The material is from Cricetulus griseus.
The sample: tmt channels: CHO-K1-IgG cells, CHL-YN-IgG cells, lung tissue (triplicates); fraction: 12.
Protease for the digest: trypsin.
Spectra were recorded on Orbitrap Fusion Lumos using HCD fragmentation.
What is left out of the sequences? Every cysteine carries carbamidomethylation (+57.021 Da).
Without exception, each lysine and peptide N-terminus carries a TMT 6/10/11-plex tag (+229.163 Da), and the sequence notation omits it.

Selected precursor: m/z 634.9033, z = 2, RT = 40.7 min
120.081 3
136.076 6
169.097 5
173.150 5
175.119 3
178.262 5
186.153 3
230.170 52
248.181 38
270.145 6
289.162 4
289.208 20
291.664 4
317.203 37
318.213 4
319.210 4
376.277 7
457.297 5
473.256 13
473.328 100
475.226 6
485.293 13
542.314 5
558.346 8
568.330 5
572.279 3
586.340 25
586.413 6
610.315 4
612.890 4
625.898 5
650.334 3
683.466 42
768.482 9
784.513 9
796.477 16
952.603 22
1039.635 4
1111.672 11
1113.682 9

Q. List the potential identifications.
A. SPATPLPK (0.99)

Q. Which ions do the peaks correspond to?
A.
169.097	int. PA
230.170	whole tag
270.145	int. PAT
289.208	a1
317.203	b1
376.277	y1
457.297	a3
473.328	y2
485.293	b3
558.346	a4
568.330	b4-H2O
586.340	b4
586.413	y3
625.898	precursor-H2O++
683.466	y4
768.482	a6
784.513	y5
796.477	b6
952.603	y7

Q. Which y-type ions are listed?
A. y1, y2, y3, y4, y5 and y7.

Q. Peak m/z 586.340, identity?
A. m/z 586.340 is labelled b4, which refers to the first 4 residues (SPAT), charge 1+.

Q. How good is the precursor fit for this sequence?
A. Calc. m/z 634.9026, error +1.2 ppm.

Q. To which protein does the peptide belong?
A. Microtubule-associated protein (I79_011286, G3HKQ7), residues 965 to 972 (other genes whose proteins hold it: 2).